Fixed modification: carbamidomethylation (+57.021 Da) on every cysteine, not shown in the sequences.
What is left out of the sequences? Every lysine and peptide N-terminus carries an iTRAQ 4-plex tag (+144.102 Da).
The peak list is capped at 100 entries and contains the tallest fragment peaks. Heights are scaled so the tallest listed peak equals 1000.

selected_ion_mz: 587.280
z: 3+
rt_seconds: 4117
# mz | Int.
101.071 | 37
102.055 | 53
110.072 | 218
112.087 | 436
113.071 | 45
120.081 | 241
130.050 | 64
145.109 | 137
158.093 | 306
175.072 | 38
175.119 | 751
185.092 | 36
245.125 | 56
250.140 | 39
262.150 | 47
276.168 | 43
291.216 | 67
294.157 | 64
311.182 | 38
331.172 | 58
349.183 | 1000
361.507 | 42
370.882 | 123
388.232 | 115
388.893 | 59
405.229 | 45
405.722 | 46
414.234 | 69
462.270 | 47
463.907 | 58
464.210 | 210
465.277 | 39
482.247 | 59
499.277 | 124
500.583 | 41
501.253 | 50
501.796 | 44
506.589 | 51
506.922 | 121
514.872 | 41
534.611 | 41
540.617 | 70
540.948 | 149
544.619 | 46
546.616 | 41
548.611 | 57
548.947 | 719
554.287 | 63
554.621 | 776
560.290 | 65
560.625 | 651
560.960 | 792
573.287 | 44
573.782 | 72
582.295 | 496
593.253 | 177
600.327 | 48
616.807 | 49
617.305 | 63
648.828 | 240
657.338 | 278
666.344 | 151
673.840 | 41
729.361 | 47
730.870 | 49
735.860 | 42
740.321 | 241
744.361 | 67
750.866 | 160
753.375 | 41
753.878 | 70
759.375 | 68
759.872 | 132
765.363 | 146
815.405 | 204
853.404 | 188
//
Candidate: ERS[+79.9663]PGRLFEDSSR (confident, 99%)
Mods: phosphorylation on S3; Intensity explained: 51%; Bond coverage: 8 of 12; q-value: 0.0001; Order not fixed by the main ion series: E1-S3, P4-R6
Peak labels:
ion	m/z
y1 +R	175.119
y2 +S	262.150
y3 +S	349.183
y4 +D	464.210
y5 +E	593.253
y6 +F	740.321
y7 +L	853.404
y10^2 +PGR	582.295
y1-NH3	158.093
y2-NH3	245.125
y3-H2O	331.172
y10-H2O^2	573.287
y10-NH3^2	573.782
y11-H3PO4^2	616.807
b3-H3PO4	499.277
b3-H3PO4^2	250.140
b6-H3PO4^2	405.229
b10-H3PO4^2	657.338
p-H3PO4^3	554.621
internal SS	175.072
internal PGR	311.182
Imm-E	102.055
Imm-R-NH3	112.087
Imm-F	120.081
cleaved tag	145.109
y11-H3PO4^2 iso1	617.305

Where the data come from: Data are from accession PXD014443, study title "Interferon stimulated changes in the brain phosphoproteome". The biological material was derived from Mus musculus. Sample details: material: primary astrocytes; extract: singly phosphorylated peptides; fraction: 2. Peptides were produced with trypsin as the protease. Spectra were acquired on Q Exactive.